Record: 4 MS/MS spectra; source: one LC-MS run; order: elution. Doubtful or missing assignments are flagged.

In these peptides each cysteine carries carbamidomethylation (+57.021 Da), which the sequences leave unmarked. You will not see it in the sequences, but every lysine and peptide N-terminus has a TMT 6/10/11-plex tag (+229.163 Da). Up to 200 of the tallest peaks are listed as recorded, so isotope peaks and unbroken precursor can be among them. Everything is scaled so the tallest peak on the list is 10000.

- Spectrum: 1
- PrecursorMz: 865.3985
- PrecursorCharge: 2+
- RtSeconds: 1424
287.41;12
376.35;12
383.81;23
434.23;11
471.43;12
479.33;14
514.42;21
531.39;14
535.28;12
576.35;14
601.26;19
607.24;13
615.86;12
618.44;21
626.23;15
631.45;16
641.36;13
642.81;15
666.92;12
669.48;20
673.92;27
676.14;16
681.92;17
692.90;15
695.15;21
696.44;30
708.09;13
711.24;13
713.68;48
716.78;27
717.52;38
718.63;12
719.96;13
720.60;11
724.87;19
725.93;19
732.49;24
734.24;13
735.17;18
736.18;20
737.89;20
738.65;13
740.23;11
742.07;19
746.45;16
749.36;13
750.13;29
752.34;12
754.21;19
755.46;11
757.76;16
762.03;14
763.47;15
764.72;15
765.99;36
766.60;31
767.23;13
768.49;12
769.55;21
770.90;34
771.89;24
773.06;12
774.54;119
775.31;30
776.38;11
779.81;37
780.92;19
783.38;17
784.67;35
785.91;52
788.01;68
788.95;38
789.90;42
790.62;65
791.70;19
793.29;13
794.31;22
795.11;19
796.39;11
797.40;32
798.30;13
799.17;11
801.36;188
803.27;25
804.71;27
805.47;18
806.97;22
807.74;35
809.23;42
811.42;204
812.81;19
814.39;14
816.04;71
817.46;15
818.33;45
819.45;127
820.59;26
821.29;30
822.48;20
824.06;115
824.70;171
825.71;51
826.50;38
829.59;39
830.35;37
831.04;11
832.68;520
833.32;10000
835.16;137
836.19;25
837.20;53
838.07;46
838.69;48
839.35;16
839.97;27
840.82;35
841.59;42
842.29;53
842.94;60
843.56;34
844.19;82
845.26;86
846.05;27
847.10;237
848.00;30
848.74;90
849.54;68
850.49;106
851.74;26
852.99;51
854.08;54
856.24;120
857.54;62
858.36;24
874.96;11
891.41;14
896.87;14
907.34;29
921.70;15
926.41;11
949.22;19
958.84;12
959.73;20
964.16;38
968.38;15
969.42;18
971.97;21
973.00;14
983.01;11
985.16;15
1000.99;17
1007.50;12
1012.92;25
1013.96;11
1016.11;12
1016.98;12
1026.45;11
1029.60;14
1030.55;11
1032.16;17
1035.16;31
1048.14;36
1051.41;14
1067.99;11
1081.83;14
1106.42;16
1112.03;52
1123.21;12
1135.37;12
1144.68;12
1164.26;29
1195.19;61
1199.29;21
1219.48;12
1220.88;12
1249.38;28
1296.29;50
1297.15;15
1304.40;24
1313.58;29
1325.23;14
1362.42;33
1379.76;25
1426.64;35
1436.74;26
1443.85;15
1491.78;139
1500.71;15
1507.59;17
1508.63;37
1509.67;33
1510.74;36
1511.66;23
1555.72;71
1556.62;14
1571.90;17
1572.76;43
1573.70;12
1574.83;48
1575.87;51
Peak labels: nothing assigned
Best match: GM[Oxidation]TCASCVSNIER (0.60)

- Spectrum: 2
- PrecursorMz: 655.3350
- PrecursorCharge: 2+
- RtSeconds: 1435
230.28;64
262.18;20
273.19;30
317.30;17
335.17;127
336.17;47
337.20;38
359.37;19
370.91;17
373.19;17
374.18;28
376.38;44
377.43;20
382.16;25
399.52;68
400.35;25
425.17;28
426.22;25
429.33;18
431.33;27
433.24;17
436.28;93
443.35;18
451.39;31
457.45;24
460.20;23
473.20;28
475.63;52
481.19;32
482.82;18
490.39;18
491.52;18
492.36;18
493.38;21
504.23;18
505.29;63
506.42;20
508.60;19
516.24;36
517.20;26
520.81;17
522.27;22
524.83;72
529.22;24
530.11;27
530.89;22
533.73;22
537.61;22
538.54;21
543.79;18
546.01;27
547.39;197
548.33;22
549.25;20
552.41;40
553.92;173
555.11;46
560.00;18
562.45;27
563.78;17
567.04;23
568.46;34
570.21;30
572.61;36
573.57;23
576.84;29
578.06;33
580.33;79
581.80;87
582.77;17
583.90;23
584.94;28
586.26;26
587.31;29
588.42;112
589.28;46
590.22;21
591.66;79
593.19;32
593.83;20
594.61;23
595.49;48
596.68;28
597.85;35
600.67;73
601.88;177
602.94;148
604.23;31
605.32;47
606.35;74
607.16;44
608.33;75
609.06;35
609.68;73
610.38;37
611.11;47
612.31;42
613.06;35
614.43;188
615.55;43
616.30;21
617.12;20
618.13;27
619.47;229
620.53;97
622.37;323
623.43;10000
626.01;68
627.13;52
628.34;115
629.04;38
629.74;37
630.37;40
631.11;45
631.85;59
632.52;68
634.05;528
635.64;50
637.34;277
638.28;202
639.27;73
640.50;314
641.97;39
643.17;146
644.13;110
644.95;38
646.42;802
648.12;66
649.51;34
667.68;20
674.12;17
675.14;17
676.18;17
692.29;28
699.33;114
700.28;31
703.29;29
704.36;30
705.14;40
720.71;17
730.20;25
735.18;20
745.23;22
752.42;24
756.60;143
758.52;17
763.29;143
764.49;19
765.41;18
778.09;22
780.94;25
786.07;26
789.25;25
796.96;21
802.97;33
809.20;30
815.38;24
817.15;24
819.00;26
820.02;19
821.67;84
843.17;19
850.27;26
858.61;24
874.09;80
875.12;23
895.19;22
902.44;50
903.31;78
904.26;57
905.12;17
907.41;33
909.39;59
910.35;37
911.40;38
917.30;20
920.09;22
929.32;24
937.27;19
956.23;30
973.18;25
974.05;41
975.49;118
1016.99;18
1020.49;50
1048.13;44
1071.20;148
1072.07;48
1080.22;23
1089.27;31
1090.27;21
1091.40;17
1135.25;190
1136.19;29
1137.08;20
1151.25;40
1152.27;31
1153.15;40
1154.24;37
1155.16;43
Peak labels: 634.05 [b4], 646.42 [precursor-H2O 2+]
Best match: SGM[Oxidation]LESGIDR (0.90)

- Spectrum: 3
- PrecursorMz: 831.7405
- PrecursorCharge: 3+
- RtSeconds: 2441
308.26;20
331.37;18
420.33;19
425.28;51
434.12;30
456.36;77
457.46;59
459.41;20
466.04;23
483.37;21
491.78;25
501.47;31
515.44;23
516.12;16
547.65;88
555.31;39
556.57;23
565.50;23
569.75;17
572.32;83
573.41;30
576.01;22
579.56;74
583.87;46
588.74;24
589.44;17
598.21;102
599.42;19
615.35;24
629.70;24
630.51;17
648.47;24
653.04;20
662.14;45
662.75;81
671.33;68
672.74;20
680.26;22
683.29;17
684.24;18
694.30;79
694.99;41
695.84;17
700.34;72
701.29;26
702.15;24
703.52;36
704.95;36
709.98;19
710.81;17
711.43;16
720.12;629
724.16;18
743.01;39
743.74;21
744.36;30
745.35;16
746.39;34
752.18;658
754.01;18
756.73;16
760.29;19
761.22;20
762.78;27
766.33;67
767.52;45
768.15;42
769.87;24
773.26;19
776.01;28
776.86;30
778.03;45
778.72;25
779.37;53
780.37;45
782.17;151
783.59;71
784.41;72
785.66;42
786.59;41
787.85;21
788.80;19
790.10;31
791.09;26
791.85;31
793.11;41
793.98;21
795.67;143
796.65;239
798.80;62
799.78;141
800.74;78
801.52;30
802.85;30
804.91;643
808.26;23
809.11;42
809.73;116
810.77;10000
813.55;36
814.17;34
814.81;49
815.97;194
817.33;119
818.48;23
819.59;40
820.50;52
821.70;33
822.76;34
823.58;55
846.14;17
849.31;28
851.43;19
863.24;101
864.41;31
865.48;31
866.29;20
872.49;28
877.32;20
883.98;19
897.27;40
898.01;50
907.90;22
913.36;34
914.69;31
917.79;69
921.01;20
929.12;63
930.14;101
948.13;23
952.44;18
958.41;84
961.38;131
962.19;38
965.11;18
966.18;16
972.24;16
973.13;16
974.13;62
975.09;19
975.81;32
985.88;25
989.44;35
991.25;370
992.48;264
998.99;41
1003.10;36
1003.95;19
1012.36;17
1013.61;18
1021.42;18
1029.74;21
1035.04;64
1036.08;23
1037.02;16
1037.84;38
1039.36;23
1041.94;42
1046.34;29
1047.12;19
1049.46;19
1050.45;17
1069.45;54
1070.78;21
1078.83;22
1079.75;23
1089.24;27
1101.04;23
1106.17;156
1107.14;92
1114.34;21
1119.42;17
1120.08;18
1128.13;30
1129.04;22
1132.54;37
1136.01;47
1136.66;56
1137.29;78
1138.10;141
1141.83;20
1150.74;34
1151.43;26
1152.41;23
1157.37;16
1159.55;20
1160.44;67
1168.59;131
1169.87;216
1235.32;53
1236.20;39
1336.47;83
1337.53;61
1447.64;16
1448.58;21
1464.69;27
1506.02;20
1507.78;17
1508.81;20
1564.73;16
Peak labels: 752.18 [b11 2+], 991.25 [y7]
Best match: TQRPAM[Oxidation]VQTEDQYQFSYR (0.90)

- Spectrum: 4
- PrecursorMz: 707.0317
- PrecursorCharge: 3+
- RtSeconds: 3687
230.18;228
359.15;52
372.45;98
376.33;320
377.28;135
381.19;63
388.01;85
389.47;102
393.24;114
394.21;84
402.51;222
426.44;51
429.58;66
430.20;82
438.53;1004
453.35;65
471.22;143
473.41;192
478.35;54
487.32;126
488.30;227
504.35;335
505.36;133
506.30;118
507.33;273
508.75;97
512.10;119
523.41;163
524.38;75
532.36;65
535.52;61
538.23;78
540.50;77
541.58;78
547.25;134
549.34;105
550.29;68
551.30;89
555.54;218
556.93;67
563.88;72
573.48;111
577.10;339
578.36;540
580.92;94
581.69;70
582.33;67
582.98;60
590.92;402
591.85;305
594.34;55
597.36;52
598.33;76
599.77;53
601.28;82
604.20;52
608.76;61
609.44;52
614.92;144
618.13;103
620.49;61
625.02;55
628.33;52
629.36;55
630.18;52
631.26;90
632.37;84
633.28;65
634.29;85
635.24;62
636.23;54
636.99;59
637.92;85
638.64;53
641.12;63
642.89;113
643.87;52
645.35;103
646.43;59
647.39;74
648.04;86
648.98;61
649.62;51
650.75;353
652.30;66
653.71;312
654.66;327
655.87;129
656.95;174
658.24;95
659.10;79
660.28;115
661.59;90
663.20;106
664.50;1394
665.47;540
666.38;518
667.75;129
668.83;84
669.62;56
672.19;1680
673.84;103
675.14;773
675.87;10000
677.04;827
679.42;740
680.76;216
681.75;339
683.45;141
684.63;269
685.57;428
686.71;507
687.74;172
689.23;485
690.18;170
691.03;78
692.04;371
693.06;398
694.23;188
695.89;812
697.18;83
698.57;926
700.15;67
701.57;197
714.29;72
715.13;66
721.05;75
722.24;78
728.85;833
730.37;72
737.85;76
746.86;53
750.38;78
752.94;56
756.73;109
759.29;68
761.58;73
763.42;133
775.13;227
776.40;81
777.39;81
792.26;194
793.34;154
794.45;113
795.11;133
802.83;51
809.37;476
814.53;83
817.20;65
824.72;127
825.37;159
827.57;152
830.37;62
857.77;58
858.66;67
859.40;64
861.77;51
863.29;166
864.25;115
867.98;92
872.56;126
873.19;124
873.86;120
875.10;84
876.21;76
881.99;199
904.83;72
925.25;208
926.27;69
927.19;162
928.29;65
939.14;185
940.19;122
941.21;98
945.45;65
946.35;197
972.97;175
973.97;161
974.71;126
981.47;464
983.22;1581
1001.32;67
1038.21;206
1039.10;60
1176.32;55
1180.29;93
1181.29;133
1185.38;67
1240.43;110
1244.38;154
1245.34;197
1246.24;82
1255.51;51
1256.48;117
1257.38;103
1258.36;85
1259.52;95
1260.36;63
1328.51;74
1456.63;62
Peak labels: 376.33 [y1], 438.53 [b5 2+], 504.35 [y2], 505.36 [y2 M+1], 555.54 [b7 2+], 590.92 [b8 2+], 664.50 [y3 or b9 2+], 672.19 [y9-NH3 2+]
Best match: YRPNDFSAFQCQK (0.99)

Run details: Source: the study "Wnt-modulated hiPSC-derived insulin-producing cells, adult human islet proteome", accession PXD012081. Species: Homo sapiens. Conditions of this sample: run type: fraction series; material: hiPSC-derived pancreatic endocrine cells and adult pancreatic islets (mixed in TMT pool); extract: basic pH reversed-phase peptide fraction. The digest was prepared with trypsin. Fragmentation by CID; spectra measured on Orbitrap Fusion. MS2 resolution: low (0.5 m/z tolerance).